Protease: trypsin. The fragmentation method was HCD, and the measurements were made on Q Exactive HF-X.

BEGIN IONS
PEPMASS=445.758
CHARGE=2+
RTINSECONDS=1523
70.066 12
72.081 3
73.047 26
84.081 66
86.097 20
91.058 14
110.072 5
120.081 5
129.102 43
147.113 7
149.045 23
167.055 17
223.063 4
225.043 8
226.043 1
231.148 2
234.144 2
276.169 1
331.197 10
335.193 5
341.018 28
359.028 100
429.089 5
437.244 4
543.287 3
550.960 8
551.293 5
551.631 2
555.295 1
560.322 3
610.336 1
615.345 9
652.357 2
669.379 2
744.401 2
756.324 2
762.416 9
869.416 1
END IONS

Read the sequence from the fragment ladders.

From precursor m/z 445.758 and charge 2+, the neutral mass comes to 889.501 Da.

y series (read from the C-terminus; start 19.018, water plus a proton):
y1 147.113: +128.095 = K
y2 234.144: +87.031 = S
y3 331.197: +97.053 = P
y? 615.345: +284.148 = a gap that may be Q + R (this step gives no order)
y? 762.416: +147.071 = F
The whole peptide (MH+) lies 128.09 above the last y ion, matching K

b ladder, read from the N-terminal end, beginning with a proton (1.007):
b2 276.169: +275.162 = a gap that may be F + K (this step gives no order)
b? 560.322: +284.153 = a gap that may be Q + R (this step gives no order)
b? 744.401: +184.079 = a gap that may be P + S (this step gives no order)
Step from the final b ion to the whole peptide (MH+ - H2O): 128.10 = K

So far the sequence reads KF[gap 284.153]PSK, with masses in place of the unread parts.

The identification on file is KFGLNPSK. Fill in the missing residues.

Gap 284.153 -> GLN (284.148)
The peptide's calculated mass is 889.502 Da.

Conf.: near certain
Assignments:
m/z 147.113: y1
m/z 234.144: y2
m/z 331.197: y3
m/z 615.345: y6
m/z 762.416: y7
m/z 276.169: b2
m/z 560.322: b5
m/z 744.401: b7
m/z 129.102: y1-H2O
m/z 543.287: b5-NH3
m/z 437.244: prec-NH3++
m/z 70.066: imm(P)
m/z 84.081: imm(K-NH3)
m/z 86.097: imm(L/I)
m/z 120.081: imm(F)